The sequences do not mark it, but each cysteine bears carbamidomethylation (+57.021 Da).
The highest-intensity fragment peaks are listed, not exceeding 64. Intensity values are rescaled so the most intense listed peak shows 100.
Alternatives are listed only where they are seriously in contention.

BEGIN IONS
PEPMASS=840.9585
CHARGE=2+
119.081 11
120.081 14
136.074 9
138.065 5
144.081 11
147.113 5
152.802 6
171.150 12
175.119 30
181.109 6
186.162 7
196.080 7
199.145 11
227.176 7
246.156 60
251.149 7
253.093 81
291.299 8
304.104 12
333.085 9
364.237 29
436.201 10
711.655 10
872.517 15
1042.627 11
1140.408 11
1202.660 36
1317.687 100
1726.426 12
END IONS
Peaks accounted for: 175.12 y1; 246.16 y2; 872.52 y8; 1042.63 y10; 1202.66 y11; 1317.69 y12; 227.18 b2; 364.24 b3; 171.15 internal VV-CO; 199.15 internal VV; 251.15 internal LH; 253.09 internal HD; 333.09 internal DCG
Possible peptides:
#1 LLHDCGLSVVVLEAR 99%
Mods: only the fixed ones
Formula: C73H125N21O22S
Monoisotopic mass: 1679.9029 Da
Mass error: -0.3 ppm
Explained intensity: 74%
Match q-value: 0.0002
Protein: Amine oxidase [flavin-containing] B (Maob, Q8BW75)
Residues: 22-36
Residues whose order the peaks leave open: G6-L7, S8-E13

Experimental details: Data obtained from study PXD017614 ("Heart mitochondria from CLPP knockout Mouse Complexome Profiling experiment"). Sampled organism(s): Mus musculus. Sample conditions: material: heart mitochondria; extract: digitonin, BN-PAGE gel slices. The digest was prepared with trypsin. The instrument used was Q Exactive. Peaks come from MaxQuant's processed lists, in which most multiply charged fragments are given as 1+.